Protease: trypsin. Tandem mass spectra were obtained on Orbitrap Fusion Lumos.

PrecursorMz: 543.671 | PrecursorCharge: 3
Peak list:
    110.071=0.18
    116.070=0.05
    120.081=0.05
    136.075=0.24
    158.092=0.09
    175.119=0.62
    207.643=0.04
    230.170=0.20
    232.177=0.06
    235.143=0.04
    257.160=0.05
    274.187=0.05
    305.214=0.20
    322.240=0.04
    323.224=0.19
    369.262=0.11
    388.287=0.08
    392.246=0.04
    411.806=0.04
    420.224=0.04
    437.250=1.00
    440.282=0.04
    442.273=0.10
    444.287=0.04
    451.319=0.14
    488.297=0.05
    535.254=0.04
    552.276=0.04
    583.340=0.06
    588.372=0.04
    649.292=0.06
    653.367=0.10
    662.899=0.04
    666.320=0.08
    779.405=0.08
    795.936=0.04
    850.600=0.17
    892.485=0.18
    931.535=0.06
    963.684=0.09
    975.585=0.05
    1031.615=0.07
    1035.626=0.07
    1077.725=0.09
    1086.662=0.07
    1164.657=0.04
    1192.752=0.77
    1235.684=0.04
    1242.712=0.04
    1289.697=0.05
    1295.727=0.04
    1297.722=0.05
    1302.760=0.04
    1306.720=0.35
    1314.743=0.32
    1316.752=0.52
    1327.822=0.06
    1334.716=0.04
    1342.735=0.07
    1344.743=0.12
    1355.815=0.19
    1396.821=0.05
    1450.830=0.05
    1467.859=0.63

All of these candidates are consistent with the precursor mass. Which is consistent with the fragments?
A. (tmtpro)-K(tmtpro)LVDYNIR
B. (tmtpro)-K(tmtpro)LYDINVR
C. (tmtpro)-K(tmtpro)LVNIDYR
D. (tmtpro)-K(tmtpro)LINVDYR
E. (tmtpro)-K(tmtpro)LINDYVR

Option: E; peptide: (tmtpro)-K(tmtpro)LINDYVR.

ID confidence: near certain
What each peak is: y1 +R at 175.119 | y2 +V at 274.187 | y3 +Y at 437.250 | y4 +D at 552.276 | y5 +N at 666.320 | y6 +I at 779.405 | y7 +L at 892.485 | b1^2 +(tmtpro)-K(tmtpro) at 369.262 | b2 +L at 850.600 | b3 +I at 963.684 | b4 +N at 1077.725 | b5 +D at 1192.752 | b6 +Y at 1355.815 | y1-NH3 at 158.092 | y2-NH3 at 257.160 | y3-NH3 at 420.224 | y4-NH3 at 535.254 | y5-NH3 at 649.292 | b5-NH3^2 at 588.372 | a6 at 1327.822 | Imm-Y at 136.075 | tag ion at 305.214